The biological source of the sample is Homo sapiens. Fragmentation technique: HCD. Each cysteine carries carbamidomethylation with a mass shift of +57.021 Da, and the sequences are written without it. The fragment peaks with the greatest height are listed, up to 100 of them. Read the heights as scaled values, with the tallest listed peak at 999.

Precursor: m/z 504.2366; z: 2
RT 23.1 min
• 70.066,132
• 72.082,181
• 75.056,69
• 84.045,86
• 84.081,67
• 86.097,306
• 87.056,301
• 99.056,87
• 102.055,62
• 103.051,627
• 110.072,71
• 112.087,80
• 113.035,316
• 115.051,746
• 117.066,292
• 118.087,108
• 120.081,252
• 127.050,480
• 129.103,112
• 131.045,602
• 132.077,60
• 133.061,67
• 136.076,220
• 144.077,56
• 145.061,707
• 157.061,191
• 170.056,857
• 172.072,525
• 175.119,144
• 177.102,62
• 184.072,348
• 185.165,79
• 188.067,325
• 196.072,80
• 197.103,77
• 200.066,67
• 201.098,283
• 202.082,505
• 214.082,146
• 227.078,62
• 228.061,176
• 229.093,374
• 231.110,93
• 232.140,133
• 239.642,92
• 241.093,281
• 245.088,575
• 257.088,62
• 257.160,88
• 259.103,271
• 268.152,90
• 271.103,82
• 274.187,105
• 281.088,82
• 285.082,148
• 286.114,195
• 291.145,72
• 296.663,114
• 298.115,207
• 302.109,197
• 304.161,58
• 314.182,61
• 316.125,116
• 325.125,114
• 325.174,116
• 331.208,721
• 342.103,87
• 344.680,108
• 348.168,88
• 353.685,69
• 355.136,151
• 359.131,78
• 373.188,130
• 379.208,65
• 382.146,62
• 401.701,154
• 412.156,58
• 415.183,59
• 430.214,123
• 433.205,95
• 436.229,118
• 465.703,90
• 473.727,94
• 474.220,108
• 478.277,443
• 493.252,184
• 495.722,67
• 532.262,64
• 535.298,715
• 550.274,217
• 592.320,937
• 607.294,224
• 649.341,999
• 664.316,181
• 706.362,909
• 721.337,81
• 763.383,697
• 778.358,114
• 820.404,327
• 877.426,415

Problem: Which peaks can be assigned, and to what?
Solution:
* 118.087 = y1
* 274.187 = y2
* 331.208 = y3
* 478.277 = y4
* 535.298 = y5
* 592.320 = y6
* 296.663 = y6++
* 649.341 = y7
* 325.174 = y7++
* 706.362 = y8
* 353.685 = y8++
* 763.383 = y9
* 820.404 = y10
* 877.426 = y11
* 131.045 = b1
* 188.067 = b2
* 245.088 = b3
* 302.109 = b4
* 359.131 = b5
* 257.160 = y2-NH3
* 314.182 = y3-NH3
* 170.056 = b2-H2O
* 227.078 = b3-H2O
* 103.051 = a1
* 495.722 = precursor-NH3++
* 87.056 = int. GG-CO
* 115.051 = int. GG
* 172.072 = int. GGG
* 229.093 = int. GGGG
* 72.082 = V immonium
* 112.087 = R-NH3 immonium
* 120.081 = F immonium

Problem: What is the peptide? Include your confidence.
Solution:
  (+43.01)-SGGGGGGGFGRV (almost certain, 99%)

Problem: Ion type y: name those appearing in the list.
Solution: y1, y2, y3, y4, y5, y6, y7, y8, y9, y10 and y11.

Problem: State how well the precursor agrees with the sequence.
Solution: +0.6 ppm, based on a calculated m/z of 504.2363.

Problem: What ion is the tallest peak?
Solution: The signal at m/z 649.341 corresponds to y7, namely the last 7 residues (GGGFGRV), charge 1+.